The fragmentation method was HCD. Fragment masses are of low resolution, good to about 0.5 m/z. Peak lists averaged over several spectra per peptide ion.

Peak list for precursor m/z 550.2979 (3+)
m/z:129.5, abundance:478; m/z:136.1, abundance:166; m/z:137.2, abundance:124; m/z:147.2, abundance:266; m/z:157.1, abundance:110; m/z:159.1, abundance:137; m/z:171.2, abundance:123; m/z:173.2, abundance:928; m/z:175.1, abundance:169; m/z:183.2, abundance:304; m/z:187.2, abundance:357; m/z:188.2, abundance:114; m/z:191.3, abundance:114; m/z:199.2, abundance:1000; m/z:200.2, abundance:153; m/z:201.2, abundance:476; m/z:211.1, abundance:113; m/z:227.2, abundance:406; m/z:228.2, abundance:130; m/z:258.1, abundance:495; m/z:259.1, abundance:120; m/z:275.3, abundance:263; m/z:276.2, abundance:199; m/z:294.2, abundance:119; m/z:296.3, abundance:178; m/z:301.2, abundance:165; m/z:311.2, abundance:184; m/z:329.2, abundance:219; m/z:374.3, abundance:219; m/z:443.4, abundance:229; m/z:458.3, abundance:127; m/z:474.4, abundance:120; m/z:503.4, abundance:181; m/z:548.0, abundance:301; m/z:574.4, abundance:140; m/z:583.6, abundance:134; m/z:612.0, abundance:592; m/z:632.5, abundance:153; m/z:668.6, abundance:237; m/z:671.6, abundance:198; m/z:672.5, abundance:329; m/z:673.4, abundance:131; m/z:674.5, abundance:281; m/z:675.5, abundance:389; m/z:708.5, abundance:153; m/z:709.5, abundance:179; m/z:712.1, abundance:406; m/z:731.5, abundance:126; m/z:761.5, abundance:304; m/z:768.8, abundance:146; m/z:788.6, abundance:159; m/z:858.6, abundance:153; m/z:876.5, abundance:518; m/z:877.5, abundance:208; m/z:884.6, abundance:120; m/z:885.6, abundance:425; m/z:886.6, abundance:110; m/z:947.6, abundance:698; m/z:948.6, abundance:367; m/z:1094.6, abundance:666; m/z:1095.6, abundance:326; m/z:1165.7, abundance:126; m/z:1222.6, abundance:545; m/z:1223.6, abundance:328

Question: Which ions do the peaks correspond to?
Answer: 147.2: y1 +K, 275.3: y2 +K, 374.3: y3 +V, 503.4: y4 +E, 632.5: y5 +E, 761.5: y6 +E, 876.5: y7 +D, 947.6: y8 +A, 474.4: y8++, 1094.6: y9 +F, 548.0: y9++, 1165.7: y10 +A, 583.6: y10++, 1222.6: y11 +G, 612.0: y11++, 668.6: y12++ +L, 712.1: y13++ +S, 768.8: y14++ +L, 227.2: b2 +IL, 296.3: b3-H2O, 199.2: a2, 877.5: y7 isotope, 948.6: y8 isotope, 1095.6: y9 isotope, 1223.6: y11 isotope

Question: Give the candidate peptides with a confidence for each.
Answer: ILSLGAFADEEEVKK (near certain, 99%)

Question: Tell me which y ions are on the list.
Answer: y1, y2, y3, y4, y5, y6, y7, y8, y9, y10, y11, y12, y13 and y14.

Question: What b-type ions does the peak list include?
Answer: b2.

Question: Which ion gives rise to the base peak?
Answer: The peak at m/z 199.2 belongs to a2, i.e. the first 2 residues (IL), charge 1+, minus CO.